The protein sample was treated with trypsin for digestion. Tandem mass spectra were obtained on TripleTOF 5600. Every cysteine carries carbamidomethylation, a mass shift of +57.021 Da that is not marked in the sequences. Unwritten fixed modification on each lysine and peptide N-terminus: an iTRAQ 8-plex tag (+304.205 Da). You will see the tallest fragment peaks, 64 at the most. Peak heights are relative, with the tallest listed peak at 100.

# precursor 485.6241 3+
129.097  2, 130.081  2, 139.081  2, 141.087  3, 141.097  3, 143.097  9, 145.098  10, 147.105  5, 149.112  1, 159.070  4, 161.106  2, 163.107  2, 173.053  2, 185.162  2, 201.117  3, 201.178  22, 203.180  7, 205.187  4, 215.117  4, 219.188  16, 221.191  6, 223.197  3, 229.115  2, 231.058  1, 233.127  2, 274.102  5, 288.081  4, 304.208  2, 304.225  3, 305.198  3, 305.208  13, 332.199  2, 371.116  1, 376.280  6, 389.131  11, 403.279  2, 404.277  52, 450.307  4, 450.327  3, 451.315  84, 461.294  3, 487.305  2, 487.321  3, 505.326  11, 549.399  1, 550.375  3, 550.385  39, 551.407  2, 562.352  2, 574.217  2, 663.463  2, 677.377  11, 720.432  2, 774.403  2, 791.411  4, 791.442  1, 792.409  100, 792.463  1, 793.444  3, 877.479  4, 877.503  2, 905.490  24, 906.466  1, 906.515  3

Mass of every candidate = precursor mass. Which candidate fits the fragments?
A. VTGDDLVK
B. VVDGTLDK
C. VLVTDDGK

A fits best. b and y ions with a match: 9 for A, 2 for B and 2 for C.

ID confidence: confident
Peak identities:
451.315  y1
550.385  y2
663.463  y3
404.277  b1
505.326  b2
562.352  b3
677.377  b4
792.409  b5
905.490  b6
487.321  b2-H2O
774.403  b5-H2O
376.280  a1
231.058  int(DD)
274.102  int(TGD)
288.081  int(GDD)
389.131  int(TGDD)